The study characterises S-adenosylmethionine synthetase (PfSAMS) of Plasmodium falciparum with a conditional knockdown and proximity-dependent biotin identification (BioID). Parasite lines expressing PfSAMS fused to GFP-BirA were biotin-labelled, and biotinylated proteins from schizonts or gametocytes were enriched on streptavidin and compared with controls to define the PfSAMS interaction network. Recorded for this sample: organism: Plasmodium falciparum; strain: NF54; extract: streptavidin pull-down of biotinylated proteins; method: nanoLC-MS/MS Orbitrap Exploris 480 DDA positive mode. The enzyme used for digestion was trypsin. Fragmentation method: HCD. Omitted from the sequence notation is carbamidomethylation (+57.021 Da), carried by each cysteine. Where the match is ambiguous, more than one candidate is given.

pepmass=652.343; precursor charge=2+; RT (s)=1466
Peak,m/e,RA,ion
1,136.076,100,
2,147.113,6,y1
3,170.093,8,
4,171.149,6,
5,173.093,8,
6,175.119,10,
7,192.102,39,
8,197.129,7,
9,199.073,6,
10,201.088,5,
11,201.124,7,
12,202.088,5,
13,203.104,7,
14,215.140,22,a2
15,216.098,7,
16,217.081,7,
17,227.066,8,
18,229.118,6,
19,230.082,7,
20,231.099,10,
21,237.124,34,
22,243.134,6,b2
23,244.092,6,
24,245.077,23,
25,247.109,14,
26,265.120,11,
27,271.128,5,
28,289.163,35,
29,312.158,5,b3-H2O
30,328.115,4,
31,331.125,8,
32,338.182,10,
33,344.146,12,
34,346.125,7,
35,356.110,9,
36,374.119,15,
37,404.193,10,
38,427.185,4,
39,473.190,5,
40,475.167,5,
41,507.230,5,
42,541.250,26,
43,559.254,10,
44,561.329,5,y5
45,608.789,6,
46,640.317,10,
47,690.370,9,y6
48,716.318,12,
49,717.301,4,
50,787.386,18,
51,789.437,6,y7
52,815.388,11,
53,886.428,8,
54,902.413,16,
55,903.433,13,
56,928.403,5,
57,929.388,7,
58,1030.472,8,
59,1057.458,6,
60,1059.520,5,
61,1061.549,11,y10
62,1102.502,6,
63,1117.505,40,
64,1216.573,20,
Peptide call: ELSANVELEATK
Assignment confidence: 90%
Other candidates: none in contention
Explained intensity: 9% | Backbone bonds with an ion: 5 of 11 | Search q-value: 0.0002 | Residues the ladder does not order: E1-L2, S3-N5, L8-T11